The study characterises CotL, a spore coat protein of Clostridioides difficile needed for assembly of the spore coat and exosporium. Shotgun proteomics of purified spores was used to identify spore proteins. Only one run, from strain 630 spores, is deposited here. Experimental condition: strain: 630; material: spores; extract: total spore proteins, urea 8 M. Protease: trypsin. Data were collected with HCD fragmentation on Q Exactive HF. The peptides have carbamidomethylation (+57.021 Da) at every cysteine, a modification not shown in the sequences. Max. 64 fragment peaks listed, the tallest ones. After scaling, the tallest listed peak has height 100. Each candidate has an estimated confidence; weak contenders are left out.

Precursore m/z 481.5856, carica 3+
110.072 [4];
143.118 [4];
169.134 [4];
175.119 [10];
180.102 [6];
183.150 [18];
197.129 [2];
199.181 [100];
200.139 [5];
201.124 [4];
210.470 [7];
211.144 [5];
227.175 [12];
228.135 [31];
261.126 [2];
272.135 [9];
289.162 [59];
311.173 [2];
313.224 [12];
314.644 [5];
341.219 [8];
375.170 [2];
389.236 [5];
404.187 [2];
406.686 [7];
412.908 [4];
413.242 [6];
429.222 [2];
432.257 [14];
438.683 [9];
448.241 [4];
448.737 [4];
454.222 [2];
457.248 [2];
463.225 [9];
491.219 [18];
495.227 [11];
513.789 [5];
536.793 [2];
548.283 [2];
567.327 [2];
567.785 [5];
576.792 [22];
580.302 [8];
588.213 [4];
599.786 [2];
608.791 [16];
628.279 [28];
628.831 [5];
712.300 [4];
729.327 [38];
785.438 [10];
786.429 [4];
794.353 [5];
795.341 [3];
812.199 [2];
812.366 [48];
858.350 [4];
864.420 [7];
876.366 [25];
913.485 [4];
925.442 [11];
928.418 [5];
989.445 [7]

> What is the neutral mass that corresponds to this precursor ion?
Evaluating 3 × (m/z − 1.00728) gives 1441.735 Da.

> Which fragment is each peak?
y(1)	175.119
y(2)	289.162
y(3)	404.187
y(4)	491.219
y(5)	628.279
y(5)++	314.644
y(6)	729.327
y(7)	876.366
y(7)++	438.683
y(8)	989.445
y(8)++	495.227
y(11)++	608.791
b(2)	227.175
b(4)	341.219
y(2)-NH3	272.135
y(6)-NH3	712.300
y(7)-CH4SO	812.366
y(7)-H2O	858.350
y(7)-CH4SO++	406.686
y(8)-CH4SO	925.442
y(8)-CH4SO++	463.225
y(11)-CH4SO++	576.792
y(11)-H2O++	599.786
a(2)	199.181
a(4)	313.224
int. IGG	228.135
int. IM[+15.9949]	261.126
immonium H	110.072

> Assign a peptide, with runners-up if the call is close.
LIGGLIM[+15.9949]THSDNR - confident